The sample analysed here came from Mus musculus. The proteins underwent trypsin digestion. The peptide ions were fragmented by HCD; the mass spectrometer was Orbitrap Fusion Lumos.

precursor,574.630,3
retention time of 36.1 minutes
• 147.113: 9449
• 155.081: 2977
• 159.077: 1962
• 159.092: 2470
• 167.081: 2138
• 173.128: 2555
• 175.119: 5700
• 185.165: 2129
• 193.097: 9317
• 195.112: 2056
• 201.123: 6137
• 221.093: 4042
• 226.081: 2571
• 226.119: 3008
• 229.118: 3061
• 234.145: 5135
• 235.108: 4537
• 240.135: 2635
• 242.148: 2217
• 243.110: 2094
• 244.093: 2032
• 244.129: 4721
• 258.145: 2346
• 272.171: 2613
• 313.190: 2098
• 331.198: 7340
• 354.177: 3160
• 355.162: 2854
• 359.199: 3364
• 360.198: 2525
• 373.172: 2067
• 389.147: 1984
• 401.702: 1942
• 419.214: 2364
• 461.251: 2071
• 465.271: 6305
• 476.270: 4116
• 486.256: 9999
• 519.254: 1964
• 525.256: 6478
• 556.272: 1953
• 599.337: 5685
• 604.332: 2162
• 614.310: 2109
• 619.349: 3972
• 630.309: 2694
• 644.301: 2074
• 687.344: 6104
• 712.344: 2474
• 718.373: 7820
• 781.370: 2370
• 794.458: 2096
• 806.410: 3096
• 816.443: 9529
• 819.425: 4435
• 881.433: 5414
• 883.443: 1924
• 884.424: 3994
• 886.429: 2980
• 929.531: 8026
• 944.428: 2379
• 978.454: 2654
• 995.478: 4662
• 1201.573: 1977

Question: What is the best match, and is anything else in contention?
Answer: {"DKEILQNYNQSLEK": "99%"}

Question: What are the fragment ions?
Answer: 147.113: y1, 476.270: y4, 604.332: y5, 718.373: y6, 881.433: y7, 995.478: y8, 244.129: b2, 373.172: b3, 486.256: b4, 599.337: b5, 258.145: y2-H2O, 978.454: y8-NH3, 226.119: b2-H2O, 355.162: b3-H2O, 519.254: int(LQNY)
Looks chimeric with: GYLDKLEPSK/2 at m/z 575.31, with 221.093: b2, 234.145: y2, 331.198: y3, 816.443: y7, 819.425: b7, 929.531: y8